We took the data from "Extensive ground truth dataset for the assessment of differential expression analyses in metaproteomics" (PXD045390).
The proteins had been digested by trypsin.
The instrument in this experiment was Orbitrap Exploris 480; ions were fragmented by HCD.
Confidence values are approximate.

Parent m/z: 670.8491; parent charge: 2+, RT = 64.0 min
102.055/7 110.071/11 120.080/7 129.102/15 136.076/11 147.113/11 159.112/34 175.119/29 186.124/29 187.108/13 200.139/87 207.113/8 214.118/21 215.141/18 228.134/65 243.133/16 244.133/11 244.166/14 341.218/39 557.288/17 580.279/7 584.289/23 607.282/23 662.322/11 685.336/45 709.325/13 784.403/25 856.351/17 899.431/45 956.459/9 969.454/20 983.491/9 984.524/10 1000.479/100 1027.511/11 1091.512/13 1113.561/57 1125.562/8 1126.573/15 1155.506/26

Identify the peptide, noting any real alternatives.
* NLLTDVTGNTHR [very strong]

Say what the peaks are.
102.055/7 [unknown] 110.071/11 [imm(H)] 120.080/7 [unknown] 129.102/15 [unknown] 136.076/11 [unknown] 147.113/11 [unknown] 159.112/34 [unknown] 175.119/29 [y1] 186.124/29 [unknown] 187.108/13 [unknown] 200.139/87 [a2] 207.113/8 [unknown] 214.118/21 [unknown] 215.141/18 [unknown] 228.134/65 [b2] 243.133/16 [unknown] 244.133/11 [unknown] 244.166/14 [unknown] 341.218/39 [b3] 557.288/17 [b5] 580.279/7 [unknown] 584.289/23 [y5] 607.282/23 [unknown] 662.322/11 [unknown] 685.336/45 [y6] 709.325/13 [unknown] 784.403/25 [y7] 856.351/17 [unknown] 899.431/45 [y8] 956.459/9 [unknown] 969.454/20 [unknown] 983.491/9 [unknown] 984.524/10 [unknown] 1000.479/100 [y9] 1027.511/11 [unknown] 1091.512/13 [unknown] 1113.561/57 [y10] 1125.562/8 [unknown] 1126.573/15 [unknown] 1155.506/26 [unknown]

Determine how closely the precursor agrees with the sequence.
Theoretical m/z = 670.8495, thus error = -0.6 ppm.

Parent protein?
Transglutaminase family protein (RL4109, Q1MBT5, Rhizobium johnstonii), residues 810 to 821 (other genes whose proteins hold it: 17).

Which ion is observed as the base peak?
mz=1000.479; ion=y9; description=the last 9 residues (TDVTGNTHR), charge 1+